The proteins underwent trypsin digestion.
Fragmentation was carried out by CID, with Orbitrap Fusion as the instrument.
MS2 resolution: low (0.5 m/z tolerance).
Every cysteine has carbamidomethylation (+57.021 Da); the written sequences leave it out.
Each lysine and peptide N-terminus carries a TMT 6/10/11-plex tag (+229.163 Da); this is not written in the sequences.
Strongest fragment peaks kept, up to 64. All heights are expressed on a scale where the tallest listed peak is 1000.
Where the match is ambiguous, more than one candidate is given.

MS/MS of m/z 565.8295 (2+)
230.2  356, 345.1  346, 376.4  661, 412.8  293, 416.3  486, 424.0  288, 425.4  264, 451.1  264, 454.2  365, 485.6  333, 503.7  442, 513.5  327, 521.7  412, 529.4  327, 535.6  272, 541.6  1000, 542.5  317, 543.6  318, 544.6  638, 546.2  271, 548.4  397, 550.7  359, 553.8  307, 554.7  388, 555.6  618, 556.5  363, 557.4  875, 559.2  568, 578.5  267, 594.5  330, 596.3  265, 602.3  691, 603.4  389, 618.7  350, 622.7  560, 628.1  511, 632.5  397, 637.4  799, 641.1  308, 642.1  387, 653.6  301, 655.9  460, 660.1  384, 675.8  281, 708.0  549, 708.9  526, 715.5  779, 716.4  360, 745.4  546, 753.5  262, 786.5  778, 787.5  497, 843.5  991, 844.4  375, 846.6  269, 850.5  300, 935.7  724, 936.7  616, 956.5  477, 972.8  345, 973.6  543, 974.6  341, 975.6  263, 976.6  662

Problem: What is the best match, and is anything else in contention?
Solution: DAWLQLR - 95%

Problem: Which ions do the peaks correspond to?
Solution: y3+ or b2+ (416.3), y4+ (529.4), b3+ (602.3), y5+ (715.5), y5+ M+1 (716.4), y6+ (786.5), y6+ M+1 (787.5), b5+ (843.5), b5+ M+1 (844.4), b6+ (956.5)

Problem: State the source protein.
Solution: Protein phosphatase EYA4 (EYA4, O95677), residues 509 to 515.

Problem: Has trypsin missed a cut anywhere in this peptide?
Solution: It has none.